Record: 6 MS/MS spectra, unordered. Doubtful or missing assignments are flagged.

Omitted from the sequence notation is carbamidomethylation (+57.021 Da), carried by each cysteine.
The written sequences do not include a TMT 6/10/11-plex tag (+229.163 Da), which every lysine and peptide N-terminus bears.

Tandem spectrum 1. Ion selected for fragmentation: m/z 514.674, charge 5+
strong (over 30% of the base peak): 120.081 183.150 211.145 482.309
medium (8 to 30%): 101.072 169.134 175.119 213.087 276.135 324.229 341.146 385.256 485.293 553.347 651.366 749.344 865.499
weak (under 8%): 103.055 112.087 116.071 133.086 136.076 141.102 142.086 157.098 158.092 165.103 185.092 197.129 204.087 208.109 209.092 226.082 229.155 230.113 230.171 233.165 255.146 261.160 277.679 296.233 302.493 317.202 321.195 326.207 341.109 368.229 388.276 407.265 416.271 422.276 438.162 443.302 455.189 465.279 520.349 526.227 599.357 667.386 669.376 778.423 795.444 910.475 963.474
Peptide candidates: not identified

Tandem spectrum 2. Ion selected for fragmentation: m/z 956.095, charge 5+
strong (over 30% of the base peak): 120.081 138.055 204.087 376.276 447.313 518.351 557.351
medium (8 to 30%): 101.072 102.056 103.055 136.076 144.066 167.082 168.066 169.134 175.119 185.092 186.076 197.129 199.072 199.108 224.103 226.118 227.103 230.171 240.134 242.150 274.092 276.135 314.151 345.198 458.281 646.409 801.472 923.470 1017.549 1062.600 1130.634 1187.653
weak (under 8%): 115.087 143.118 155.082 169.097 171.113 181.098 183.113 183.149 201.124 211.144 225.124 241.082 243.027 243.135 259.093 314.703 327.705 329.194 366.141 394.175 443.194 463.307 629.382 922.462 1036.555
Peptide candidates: unidentified

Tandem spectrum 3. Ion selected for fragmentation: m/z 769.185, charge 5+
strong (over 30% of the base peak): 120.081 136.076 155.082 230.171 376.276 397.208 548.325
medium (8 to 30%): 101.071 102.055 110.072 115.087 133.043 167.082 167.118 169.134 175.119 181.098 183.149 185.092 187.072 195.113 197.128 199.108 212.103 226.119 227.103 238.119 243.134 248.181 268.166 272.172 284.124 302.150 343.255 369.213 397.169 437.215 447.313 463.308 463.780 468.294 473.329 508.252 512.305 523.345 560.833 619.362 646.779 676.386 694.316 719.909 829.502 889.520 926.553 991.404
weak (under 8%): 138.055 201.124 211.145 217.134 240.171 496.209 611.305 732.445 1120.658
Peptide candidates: no peptide assigned

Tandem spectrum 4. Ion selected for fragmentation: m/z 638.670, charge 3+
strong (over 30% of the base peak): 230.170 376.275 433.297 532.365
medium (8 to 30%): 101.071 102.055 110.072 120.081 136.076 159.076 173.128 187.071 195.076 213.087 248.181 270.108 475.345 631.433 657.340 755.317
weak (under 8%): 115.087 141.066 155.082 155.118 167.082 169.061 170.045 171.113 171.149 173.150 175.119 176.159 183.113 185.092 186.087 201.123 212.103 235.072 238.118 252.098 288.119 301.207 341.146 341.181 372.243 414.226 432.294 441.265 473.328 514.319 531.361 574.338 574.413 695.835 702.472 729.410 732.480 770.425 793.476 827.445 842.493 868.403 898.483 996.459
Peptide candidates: {"AAS(+79.97)TDLGAGETVVGK": 0.85, "AAST(+79.97)DLGAGETVVGK": 0.15}
Positional isomers that this scan does not fully resolve.
Molecular formula: C73[13C]8H139N18[15N]2O30P
Share of listed intensity explained: 68%
Backbone bonds with an ion: 10 of 14
Protein match: R3H domain-containing protein 1 (R3HDM1, Q15032)
Residues: 971-985
Peak annotations for the first candidate: immonium E at 102.06 | GE-CO internal at 159.08 | GE-H2O internal at 169.06 | LG internal at 171.11 | TV-CO internal at 173.13 | TV-H2O internal at 183.11 | GAG internal at 186.09 | GE internal at 187.07 | TV internal at 201.12 | tag ion at 230.17 | GET-H2O internal at 270.11 | GET internal at 288.12 | b1 at 301.21 | b2 at 372.24 | y1 at 376.28 | y2 at 433.30 | b3-H3PO4 at 441.27 | y3 at 532.37 | y4 at 631.43 | b5-H3PO4 at 657.34 | y5 at 732.48 | b5 at 755.32 | b6-H3PO4 at 770.43 | b7-H3PO4 at 827.45 | b6 at 868.40 | b8-H3PO4 at 898.48 | b8 at 996.46

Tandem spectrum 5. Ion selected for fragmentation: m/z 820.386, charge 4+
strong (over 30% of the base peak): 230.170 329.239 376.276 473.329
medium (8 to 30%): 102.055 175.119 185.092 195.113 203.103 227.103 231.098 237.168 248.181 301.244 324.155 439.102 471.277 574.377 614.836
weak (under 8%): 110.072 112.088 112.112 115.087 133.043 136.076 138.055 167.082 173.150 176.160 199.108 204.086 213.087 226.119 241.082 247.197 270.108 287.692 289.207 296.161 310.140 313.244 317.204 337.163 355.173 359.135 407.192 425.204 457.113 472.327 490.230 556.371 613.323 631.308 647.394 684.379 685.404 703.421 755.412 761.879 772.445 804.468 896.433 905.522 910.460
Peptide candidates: no reliable match

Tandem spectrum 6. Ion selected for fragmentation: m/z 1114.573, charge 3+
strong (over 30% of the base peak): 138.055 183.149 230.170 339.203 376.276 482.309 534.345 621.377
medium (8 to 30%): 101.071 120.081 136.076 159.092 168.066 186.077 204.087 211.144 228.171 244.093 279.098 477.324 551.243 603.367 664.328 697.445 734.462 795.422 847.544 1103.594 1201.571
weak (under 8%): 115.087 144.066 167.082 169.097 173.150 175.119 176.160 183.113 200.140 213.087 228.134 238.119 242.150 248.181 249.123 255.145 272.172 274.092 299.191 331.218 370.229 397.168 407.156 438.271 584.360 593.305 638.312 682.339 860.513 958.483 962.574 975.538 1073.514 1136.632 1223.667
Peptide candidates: {"S(+79.97)ATLLYDQPLQVFTGSSSSSDLISGTK picked at isotope +1": 0.98}
Molecular formula: C138[13C]8H237N32[15N]2O52P
Share of listed intensity explained: 76%
Backbone bonds with an ion: 15 of 26
Protein match: Erbin (ERBIN, Q96RT1)
Residues: 915-941
Peak annotations: immonium Q at 101.07 | immonium F at 120.08 | immonium Y at 136.08 | PL-CO internal at 183.15 | QV-CO internal at 200.14 | PL internal at 211.14 | QV internal at 228.13 | tag ion at 230.17 | LQ internal at 242.15 | DQ internal at 244.09 | FT internal at 249.12 | YD internal at 279.10 | QPL internal at 339.20 | b2-H3PO4 at 370.23 | y1 at 376.28 | b1 at 397.17 | YDQ internal at 407.16 | PLQV internal at 438.27 | y2 at 477.32 | y3 at 534.35 | b3-H2O at 551.24 | b4-H3PO4 at 584.36 | y4-H2O at 603.37 | y4 at 621.38 | b4-H2O at 664.33 | b4 at 682.34 | b5-H3PO4 at 697.45 | y5 at 734.46 | b5 at 795.42 | y6 at 847.54 | b6-H3PO4 at 860.51 | b6 at 958.48 | y7 at 962.57 | b7-H3PO4 at 975.54 | b7 at 1073.51 | b8-H3PO4 at 1103.59 | y9 at 1136.63 | b8 at 1201.57 | y10 at 1223.67

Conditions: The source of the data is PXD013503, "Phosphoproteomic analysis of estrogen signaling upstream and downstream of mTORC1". Sample organism: Homo sapiens. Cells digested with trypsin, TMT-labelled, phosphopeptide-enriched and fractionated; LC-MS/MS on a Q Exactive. The experiment used Q Exactive as its mass spectrometer.